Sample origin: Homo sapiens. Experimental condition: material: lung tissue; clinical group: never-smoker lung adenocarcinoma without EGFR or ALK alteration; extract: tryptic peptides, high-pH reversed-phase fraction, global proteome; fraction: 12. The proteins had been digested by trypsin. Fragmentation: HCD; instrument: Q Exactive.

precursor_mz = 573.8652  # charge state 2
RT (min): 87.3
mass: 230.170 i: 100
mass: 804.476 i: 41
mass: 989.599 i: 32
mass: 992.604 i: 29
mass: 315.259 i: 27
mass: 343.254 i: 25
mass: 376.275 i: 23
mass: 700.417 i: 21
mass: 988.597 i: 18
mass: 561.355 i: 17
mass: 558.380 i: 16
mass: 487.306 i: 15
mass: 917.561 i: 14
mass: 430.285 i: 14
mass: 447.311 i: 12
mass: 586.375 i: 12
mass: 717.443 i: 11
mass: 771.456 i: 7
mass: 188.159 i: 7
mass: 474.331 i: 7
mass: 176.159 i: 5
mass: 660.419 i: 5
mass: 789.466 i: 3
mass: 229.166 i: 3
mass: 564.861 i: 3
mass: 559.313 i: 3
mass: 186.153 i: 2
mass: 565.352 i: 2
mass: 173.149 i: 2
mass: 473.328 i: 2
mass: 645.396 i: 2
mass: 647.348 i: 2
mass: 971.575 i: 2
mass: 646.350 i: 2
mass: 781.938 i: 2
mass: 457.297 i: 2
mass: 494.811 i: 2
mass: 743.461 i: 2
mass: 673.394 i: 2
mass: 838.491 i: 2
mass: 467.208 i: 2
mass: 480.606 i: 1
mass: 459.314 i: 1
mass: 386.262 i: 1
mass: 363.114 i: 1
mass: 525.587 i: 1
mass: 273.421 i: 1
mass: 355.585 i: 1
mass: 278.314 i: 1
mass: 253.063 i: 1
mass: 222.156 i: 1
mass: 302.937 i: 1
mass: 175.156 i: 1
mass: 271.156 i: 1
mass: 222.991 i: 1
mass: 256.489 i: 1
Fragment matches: 230.170 -> tag ion, 315.259 -> a1, 343.254 -> b1, 376.275 -> y1, 430.285 -> b2, 447.311 -> y2, 459.314 -> a3, 487.306 -> b3, 558.380 -> a4, 561.355 -> y3, 564.861 -> parent-H2O^2, 565.352 -> parent-NH3^2, 586.375 -> b4, 660.419 -> y4, 700.417 -> b5, 717.443 -> y5, 743.461 -> a6, 771.456 -> b6, 804.476 -> y6
Rank 1: [+229.1629]-ISGVNAK[+229.1629]
Certainty: 99%
Theoretical neutral mass: 1145.7174 Da
Precursor mass error: -1.4 ppm
Share of listed intensity explained: 68%
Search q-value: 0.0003
Protein: EH domain-containing protein 4 (EHD4, Q9H223)
Protein positions: 465-471
Species: Homo sapiens
Measured neutral mass: 1145.716 Da
Order not fixed by the main ion series: none